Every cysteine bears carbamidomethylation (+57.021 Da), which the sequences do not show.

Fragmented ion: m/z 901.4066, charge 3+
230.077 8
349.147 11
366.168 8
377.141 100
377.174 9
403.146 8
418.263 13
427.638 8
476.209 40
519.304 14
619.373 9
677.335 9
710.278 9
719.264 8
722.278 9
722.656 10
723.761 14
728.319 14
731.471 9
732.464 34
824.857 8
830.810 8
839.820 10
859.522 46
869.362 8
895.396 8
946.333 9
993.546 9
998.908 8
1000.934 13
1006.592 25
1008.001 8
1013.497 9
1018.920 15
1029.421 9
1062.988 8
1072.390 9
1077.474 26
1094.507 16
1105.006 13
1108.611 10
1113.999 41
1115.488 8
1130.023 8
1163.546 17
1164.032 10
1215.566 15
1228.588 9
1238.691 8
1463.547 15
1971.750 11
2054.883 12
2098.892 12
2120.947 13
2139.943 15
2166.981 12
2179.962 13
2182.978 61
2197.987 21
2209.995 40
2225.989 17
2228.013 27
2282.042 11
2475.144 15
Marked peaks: {"b2": 230.077, "a3": 349.147, "b3": 377.141, "y4": 418.263, "b4": 476.209, "y5": 519.304, "y7": 731.471, "y8": 859.522, "prec-H2O+++": 895.396, "y9": 1006.592, "b9-NH3": 1072.390, "y20-H2O++": 1105.006, "y20++": 1113.999, "y21++": 1163.546, "y22-NH3++": 1228.588, "y11": 1238.691, "b17": 1971.750, "y20-NH3": 2209.995}
Rank 1: NDFVP(+15.99)VFESSSNSMTFQIVTGLTK, carrying a calcium ion in place of two protons (+37.947 Da) at an undetermined site, unlikely or NDFVPVFESSSNSM(+15.99)TFQIVTGLTK, carrying a calcium ion in place of two protons (+37.947 Da) at an undetermined site, unlikely
Measured neutral mass: 2701.198 Da

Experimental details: Sample from Mus musculus. Sample conditions: material: sperm from caudal epididymis; time: 8 weeks old; multiplexed genotypes: Tmem232 knockout and wild type. Enzyme used for proteolysis: trypsin. MS used: timsTOF Pro. The software merged each recognised isotope cluster into one peak at charge 1.